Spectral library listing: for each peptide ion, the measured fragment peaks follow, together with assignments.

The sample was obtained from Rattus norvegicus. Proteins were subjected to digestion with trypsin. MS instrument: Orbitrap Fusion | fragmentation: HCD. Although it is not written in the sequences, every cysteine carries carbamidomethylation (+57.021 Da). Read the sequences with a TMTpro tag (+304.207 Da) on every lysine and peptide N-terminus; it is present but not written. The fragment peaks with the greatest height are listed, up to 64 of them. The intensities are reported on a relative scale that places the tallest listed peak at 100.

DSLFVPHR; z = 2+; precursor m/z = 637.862
1142.5697: 2
1119.5977: 30
1118.5933: 25
1117.5896: 20
1114.5789: 37
1113.5797: 10
1102.5752: 4
1101.5704: 4
1099.5690: 3
1097.5579: 5
1096.5591: 4
1045.5529: 3
1042.5430: 2
1027.5317: 3
970.5062: 2
953.4798: 2
866.4929: 23 b5
855.4823: 50 y7
838.4979: 4 a5
767.4247: 35 b4
739.4302: 6 a4
706.3564: 2
655.3666: 4 y5
628.8553: 6 precursor-H2O^2
620.3568: 16 b3
592.3615: 6 a3
567.3491: 9
549.3383: 28
521.3430: 4
508.2980: 5 y4
507.2727: 8 b2
451.3197: 4
442.2732: 3
420.2408: 13 b1
418.2982: 100
409.2303: 33 y3
392.2039: 37 y3-NH3
390.3033: 34
374.1931: 3
349.1979: 16
348.1912: 4 internal-SLF
331.1875: 3
323.2247: 3
322.2408: 2
312.1779: 2 y2
305.2142: 30 tag ion
304.2300: 4
295.1511: 10 y2-NH3
278.1246: 2
262.1295: 3
260.1024: 2
253.1291: 3
252.1452: 14
235.1188: 28
233.1802: 8
232.1766: 4
230.1701: 23
207.1239: 4
179.1696: 3
175.1189: 50 y1
173.5002: 12
166.0610: 5
158.0923: 6 y1-NH3
120.0807: 4 Imm-F
P(correct): 0.99

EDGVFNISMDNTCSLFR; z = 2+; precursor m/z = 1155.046
1876.8374: 13
1761.8101: 47
1760.8055: 14 y15
1605.7183: 21
1604.7151: 10 y13
1458.6514: 17 y12 13C
1457.6470: 10 y12
1413.6713: 5
1344.6085: 17
1343.6044: 6 y11
1231.5254: 34 y10 13C
1230.5219: 27 y10
1166.5985: 7 b8
1149.5895: 5
1146.5411: 9 precursor-NH3^2
1143.4883: 6 y9
1080.5718: 15 b7 13C
1079.5686: 15 b7
1020.5672: 8
1012.4513: 11 y8
966.4838: 42 b6
938.4888: 10 a6
897.4238: 100 y7
880.3997: 13 y7-NH3
879.4142: 8 y7-H2O
852.4411: 29 b5
824.4460: 5 a5
792.4572: 5
783.3805: 9 y6
705.3732: 67 b4
702.4251: 7
682.3330: 9 y5
677.3784: 45 a4
606.3050: 54 b3
549.2837: 93 b2
548.3720: 20
533.8214: 15
522.3031: 16 y4
491.2775: 8
477.2990: 8
451.3200: 18
435.2732: 5 y3
434.2568: 56 b1
418.2989: 10
406.2620: 24 a1
390.3036: 6
376.2514: 6
361.1538: 6 internal-CSL
343.1432: 6 internal-CSL-H2O
322.1873: 11 y2
305.2144: 24 tag ion
305.1607: 12 y2-NH3
272.1236: 5 internal-DGV
262.1185: 11 internal-FN
233.1803: 19
232.1768: 10
230.1702: 49
216.0979: 7 internal-NT
190.0976: 6
175.1190: 50 y1
173.4994: 44
173.1496: 8
158.0922: 7 y1-NH3
120.0809: 17 Imm-F
P(correct): 0.99

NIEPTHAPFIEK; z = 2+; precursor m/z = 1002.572
1848.0131: 10
1847.0087: 5
1843.9989: 8
1786.9106: 5
1343.7654: 17 y9
1145.6617: 8 y7
1099.6072: 5
1067.5793: 40 b7
1056.5295: 7
1039.5847: 7 a7
1008.6047: 34 y6
996.5428: 42 b6
993.5674: 7 precursor-H2O^2
984.5860: 7
978.5306: 12 b6-H2O
971.0212: 28
970.5460: 6
968.5486: 23 a6
962.0148: 10
960.5700: 8
957.4603: 7
937.5675: 76 y5
885.5137: 6
873.5363: 9
859.4845: 17 b5
842.4322: 10
840.5129: 5 y4
815.4577: 5
784.4666: 12
765.4211: 14
764.9203: 9
693.4473: 16 y3
661.3840: 100 b3
647.4407: 22
637.3985: 18
633.3890: 14 a3
580.3624: 33 y2
534.2943: 8 b7^2
532.3410: 36 b2
504.3468: 18 a2
475.3198: 34
451.3200: 92 y1
447.3248: 7
442.2733: 18
419.2575: 54 b1
414.2788: 11
407.2029: 5 internal-PTHA
388.2882: 12
376.2517: 32
362.2358: 7
348.2567: 18
338.1455: 7
323.2250: 5
320.1349: 5
305.2145: 46 tag ion
272.1718: 10
245.1288: 5 internal-PF
233.1805: 12
232.1769: 9
230.1703: 45
209.1034: 5 internal-HA
175.1190: 5
173.5013: 20
173.4967: 6
P(correct): 0.99